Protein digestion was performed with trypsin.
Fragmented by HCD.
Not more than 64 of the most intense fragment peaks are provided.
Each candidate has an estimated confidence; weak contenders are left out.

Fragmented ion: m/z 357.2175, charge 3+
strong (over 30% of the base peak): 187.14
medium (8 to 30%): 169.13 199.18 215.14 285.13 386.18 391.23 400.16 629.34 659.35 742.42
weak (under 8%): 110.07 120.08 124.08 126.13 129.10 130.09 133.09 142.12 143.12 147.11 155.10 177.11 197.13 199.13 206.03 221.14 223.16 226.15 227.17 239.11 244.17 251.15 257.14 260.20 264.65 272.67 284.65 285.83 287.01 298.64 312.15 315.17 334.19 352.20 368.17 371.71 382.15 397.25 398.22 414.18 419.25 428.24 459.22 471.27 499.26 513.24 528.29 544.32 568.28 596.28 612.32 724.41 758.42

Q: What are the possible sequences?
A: {"TLILTHFPK": "very strong"}

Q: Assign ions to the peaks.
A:
ion	m/z
imm. H	110.07
imm. F	120.08
y1-H2O	129.10
y1-NH3	130.09
y1	147.11
a2	187.14
b2-H2O	197.13
int(LI-CO)	199.18
b2	215.14
y2-H2O	226.15
int(LI)	227.17
int(TH)	239.11
y2	244.17
int(HF-CO)	257.14
y4(2+)	264.65
int(HF)	285.13
y5(2+)	315.17
int(LTH-H2O)	334.19
int(LTH)	352.20
int(THF-H2O)	368.17
y6(2+)	371.71
int(THF)	386.18
y3	391.23
y7-H2O(2+)	419.25
int(LTHF)	499.26
y4	528.29
y5-NH3	612.32
y5	629.34
y6-H2O	724.41
y6	742.42
Probable co-eluting peptide: TLPVDFHIK/3 at m/z 357.21, with y2 260.20, y3 397.25, y4 544.32, y5 659.35, y6 758.42